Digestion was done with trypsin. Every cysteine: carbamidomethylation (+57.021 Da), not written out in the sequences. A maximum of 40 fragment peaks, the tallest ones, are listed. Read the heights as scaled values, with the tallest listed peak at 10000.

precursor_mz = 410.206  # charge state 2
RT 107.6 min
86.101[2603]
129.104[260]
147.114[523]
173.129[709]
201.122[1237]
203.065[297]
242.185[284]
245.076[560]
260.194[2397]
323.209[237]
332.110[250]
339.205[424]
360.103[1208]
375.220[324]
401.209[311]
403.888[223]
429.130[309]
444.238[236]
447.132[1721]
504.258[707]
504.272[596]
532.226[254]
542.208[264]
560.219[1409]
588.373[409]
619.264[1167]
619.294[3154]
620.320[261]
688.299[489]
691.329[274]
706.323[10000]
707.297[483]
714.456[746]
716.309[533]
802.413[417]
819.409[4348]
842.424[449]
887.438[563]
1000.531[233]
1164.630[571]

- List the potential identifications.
  LSDEDIK, probability 0.99

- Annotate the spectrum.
  706.323: y6+, 819.409: parent+, 619.294: y5+, 260.194: y2+, 447.132: int. SDED, 560.219: b5+, 201.122: b2+, 360.103: int. DED, 173.129: a2+, 504.272: y4+, 245.076: int. DE, 147.114: y1+, 375.220: y3+, 401.209: parent-H2O++, 203.065: int. SD, 242.185: y2-H2O+, 542.208: b5-H2O+, 532.226: a5+, 332.110: int. SDE

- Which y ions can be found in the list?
  y1, y2, y3, y4, y5 and y6.

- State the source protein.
  Cytochrome c-553 (HP_1227, O25825, Helicobacter pylori), residues 80 to 86.

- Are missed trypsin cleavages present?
  Zero.